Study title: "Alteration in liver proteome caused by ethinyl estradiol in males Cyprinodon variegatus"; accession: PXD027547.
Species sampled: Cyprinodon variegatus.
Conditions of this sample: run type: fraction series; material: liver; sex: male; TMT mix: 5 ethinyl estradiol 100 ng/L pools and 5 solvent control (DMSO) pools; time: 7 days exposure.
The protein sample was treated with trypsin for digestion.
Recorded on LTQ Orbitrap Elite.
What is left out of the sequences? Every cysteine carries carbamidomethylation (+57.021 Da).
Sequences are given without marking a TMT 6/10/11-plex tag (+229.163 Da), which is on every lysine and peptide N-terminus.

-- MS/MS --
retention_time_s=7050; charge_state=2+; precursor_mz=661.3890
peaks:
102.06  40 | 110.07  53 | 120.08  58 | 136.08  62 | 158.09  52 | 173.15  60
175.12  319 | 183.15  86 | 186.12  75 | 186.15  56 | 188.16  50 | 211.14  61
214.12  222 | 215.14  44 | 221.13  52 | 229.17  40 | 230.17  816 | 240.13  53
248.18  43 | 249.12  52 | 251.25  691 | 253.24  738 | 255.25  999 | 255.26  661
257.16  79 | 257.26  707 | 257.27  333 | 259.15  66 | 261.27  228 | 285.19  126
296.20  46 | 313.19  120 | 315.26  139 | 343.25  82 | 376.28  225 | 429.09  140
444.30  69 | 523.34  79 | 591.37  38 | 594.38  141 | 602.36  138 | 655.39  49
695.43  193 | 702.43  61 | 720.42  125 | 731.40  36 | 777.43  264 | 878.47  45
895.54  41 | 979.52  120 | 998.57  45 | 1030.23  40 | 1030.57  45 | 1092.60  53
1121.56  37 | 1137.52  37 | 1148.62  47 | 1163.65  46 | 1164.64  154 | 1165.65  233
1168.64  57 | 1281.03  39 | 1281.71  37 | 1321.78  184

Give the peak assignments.
imm. E at 102.06; imm. F at 120.08; y1-NH3 at 158.09; y1 at 175.12; whole tag at 230.17; y2-NH3 at 257.16; a1 at 315.26; b1 at 343.25; b2 at 444.30; b3 at 591.37; y6 at 602.36; b4 at 720.42; y7 at 731.40; b5 at 777.43; y8 at 878.47; y9 at 979.52; b8-H2O at 1030.57

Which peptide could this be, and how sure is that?
LTFEGVTAVR
Confidence: high

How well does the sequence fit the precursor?
The deviation from the calculated m/z of 661.3875 is +2.3 ppm.